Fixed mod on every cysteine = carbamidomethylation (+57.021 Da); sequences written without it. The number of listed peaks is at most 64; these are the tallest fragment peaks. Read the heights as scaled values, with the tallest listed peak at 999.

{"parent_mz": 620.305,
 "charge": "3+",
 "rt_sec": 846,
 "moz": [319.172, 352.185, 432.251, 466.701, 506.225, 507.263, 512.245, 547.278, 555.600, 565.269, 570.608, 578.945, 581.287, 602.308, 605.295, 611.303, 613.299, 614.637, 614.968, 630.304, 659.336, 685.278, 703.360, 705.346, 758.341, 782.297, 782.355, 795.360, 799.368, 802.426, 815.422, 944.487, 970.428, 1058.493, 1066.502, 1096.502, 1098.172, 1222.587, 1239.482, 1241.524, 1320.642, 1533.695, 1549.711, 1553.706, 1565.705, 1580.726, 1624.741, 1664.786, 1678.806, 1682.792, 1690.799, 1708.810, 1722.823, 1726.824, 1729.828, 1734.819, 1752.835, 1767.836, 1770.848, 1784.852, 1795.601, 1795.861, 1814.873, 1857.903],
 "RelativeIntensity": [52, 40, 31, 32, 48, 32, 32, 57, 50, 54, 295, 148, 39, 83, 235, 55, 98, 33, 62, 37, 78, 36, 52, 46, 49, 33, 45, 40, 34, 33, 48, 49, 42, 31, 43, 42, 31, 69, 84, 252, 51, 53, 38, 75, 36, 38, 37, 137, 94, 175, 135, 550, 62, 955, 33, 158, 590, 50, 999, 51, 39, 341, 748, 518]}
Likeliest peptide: no confident match
Precursor neutral mass: 1857.893 Da

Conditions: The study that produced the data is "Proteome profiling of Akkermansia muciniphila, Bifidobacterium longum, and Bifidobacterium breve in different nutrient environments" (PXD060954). The sample analysed here came from Akkermansia muciniphila ATCC BAA-835. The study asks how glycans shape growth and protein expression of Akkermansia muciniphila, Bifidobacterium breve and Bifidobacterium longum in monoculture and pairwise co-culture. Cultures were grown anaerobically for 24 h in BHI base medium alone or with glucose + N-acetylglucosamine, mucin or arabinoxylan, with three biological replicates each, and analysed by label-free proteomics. Recorded for this sample: strain: ATCC BAA-835; treatment: monoculture; medium: BHI base medium; material: cell pellet; time: 24 h. The protein sample was treated with trypsin for digestion. Spectra were acquired on timsTOF Pro.